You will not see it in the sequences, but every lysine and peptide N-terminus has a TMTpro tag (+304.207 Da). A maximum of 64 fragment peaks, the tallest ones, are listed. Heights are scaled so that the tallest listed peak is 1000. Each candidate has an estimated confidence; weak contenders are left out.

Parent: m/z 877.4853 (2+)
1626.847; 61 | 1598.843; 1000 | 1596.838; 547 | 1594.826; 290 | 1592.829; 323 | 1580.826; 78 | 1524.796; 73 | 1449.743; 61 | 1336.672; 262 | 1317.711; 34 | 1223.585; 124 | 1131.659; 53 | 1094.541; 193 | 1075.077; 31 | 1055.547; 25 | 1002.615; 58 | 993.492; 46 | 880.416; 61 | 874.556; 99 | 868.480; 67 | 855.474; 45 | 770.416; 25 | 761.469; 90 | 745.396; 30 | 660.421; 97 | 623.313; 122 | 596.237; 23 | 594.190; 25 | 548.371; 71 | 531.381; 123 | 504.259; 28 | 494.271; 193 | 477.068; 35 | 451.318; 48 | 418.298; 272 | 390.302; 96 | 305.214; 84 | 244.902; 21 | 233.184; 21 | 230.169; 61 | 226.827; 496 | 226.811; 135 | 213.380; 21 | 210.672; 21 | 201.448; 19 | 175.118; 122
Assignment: LLETLQEEGYVR, almost certain, 99%
PTMs: only the fixed ones
Precursor error: -1.3 ppm
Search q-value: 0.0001
Measured neutral mass: 1752.956 Da
Order not shown by the fragments: Y10-V11
Identified fragments: 175.12 is y1, 494.27 is y4, 623.31 is y5, 880.42 is y7, 993.49 is y8, 1094.54 is y9, 1223.59 is y10, 1336.67 is y11, 418.30 is b1, 531.38 is b2, 660.42 is b3, 761.47 is b4, 874.56 is b5, 1002.62 is b6, 1131.66 is b7, 1317.71 is b9, 390.30 is a1, 868.48 is precursor-H2O 2+, 305.21 is tag ion

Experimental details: Enzyme: trypsin. For these measurements the instrument was Orbitrap Fusion Lumos.